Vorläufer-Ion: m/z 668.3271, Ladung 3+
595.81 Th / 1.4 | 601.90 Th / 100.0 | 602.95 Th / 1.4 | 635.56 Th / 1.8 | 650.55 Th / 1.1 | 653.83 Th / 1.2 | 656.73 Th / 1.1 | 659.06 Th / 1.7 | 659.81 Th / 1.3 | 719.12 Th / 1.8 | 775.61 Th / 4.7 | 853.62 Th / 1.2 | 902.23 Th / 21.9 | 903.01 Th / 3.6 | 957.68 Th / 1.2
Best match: VTPGVLTQEQC(cam)KTEC(cam)PR
Assignment confidence: highly likely, 90%
Mods: carbamidomethylation on C11 and carbamidomethylation on C15; Chemical formula: C82H139N25O29S2; Theoretical neutral mass: 2001.9612 Da; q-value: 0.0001; Observed mass: 2001.959 Da; Residues the ladder does not order: V1-T2, P3-V5, L6-R17
Peak labels: 775.61 y12^2+; 902.23 y15^2+; 601.90 y15^3+

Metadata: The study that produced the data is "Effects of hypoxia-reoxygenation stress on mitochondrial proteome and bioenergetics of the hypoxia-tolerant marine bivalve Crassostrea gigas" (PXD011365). The sample comes from Magallana gigas. Digest: trypsin. The fragment scans are low resolution (about ±0.5 m/z).